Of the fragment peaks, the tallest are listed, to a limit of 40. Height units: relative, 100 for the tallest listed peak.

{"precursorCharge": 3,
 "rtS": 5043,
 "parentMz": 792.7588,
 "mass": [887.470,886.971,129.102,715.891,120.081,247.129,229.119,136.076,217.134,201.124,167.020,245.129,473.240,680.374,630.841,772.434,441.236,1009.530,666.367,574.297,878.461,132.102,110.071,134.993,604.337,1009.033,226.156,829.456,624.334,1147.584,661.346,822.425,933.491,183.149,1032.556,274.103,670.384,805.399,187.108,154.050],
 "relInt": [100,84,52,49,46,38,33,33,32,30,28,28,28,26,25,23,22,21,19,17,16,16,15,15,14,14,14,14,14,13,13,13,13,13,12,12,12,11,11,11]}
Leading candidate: TRAAFNSGKVDIVAINDPFIDL, 99%
Modifications: none
Elemental formula: C107H170N28O33
Error: +2.5 ppm
Cleavages seen: 14 of 21
Source protein: Glyceraldehyde-3-phosphate dehydrogenase (GAPDH, P04406)
Residues: 19-40
Measured neutral mass: 2375.255 Da
Residues whose order the peaks leave open: T1-N6, S7-G8, P18-F19
Interpreted peaks: 120.081 [imm F] | 132.102 [y1] | 217.134 [int(PF-CO)] | 229.119 [y2-H2O] | 245.129 [int(PF)] | 247.129 [y2] | 473.240 [int(DPFI)] | 574.297 [b11 2+] | 604.337 [y5] | 630.841 [b12 2+] | 661.346 [b6] | 680.374 [b13 2+] | 715.891 [b14 2+] | 772.434 [b15 2+] | 805.399 [b8] | 829.456 [b16 2+] | 878.461 [b17-NH3 2+] | 886.971 [b17 2+] | 887.470 [b17 2+ M+1] | 933.491 [b9] | 1009.033 [b19 2+] | 1009.530 [b19 2+ M+1] | 1032.556 [b10] | 1147.584 [b11]

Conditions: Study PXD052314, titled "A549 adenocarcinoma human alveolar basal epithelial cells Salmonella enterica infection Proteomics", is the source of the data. The study covers Escherichia coli and Homo sapiens. Experimental condition: strain: A549; material: cells. No protease digestion was performed before the peptides were measured. Mass spectrometer Orbitrap Exploris 480, fragmentation HCD.